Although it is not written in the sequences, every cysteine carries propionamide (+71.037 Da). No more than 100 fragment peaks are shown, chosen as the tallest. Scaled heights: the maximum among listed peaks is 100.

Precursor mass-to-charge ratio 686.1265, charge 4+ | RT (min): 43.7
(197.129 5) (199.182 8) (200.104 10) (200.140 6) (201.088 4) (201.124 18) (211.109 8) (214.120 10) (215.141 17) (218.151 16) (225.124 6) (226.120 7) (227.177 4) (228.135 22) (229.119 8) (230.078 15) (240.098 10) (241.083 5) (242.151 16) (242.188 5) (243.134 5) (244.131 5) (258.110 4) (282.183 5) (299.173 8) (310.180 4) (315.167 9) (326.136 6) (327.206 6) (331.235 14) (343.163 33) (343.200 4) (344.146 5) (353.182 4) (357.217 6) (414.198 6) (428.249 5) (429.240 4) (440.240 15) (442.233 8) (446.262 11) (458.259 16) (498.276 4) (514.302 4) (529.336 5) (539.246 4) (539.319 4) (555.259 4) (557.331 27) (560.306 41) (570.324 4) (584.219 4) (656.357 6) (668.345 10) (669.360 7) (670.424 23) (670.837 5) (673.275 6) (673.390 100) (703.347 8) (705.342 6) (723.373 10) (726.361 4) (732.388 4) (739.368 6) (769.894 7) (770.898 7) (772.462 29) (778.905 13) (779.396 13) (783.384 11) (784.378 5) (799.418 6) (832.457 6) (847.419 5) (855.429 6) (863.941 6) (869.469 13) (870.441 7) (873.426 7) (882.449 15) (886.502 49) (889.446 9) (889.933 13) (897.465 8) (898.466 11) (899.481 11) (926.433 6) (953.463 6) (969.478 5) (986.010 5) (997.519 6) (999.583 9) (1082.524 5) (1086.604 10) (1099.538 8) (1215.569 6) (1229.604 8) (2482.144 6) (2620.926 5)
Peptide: TLKDVLNDSENKAQVSLNVLNDLAK [99%]
Formula: C117H201N33O42; Backbone bonds with an ion: 16 of 24; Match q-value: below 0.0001; Protein match: Utrophin (UTRN, P46939); Observed mass: 2740.477 Da; Residues the ladder does not order: T1-L2, K3-D4, N7-D8, S9-N11, K12-Q14, A24-K25
Identified fragments:
197.129 → b2-H2O+
200.104 → int. AQ
200.140 → y2-H2O+
201.124 → y2-NH3+
214.120 → int. NV
215.141 → b2+
218.151 → y2+
228.135 → int. LN
229.119 → int. DL
230.078 → int. ND
242.188 → int. LK
244.131 → int. KD
299.173 → int. AQV
315.167 → int. QVS
327.206 → int. VLN
331.235 → y3+
343.163 → int. LND
343.200 → int. KDV
357.217 → int. LKD
414.198 → int. NDLA
428.249 → y4-H2O+
429.240 → y4-NH3+
442.233 → int. DVLN
446.262 → y4+
458.259 → b4+
529.336 → a5+
539.319 → b5-H2O+
557.331 → b5+
560.306 → y5+
656.357 → y6-NH3+
670.424 → b6+
670.837 → b12-NH3++
673.390 → y6+
769.894 → b14-H2O++
772.462 → y7+
778.905 → b14++
869.469 → y8-NH3+
882.449 → b8-NH3+
886.502 → y8+
899.481 → b8+
969.478 → b9-NH3+
999.583 → y9+
1086.604 → y10+
1229.604 → b11+

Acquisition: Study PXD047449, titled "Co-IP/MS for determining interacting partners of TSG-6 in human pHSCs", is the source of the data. The sample is from Homo sapiens. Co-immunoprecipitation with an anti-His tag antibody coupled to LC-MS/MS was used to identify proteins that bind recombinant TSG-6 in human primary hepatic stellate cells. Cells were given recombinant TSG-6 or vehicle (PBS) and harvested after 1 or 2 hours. Enzyme used for proteolysis: trypsin. Instrument: Orbitrap Fusion, HCD.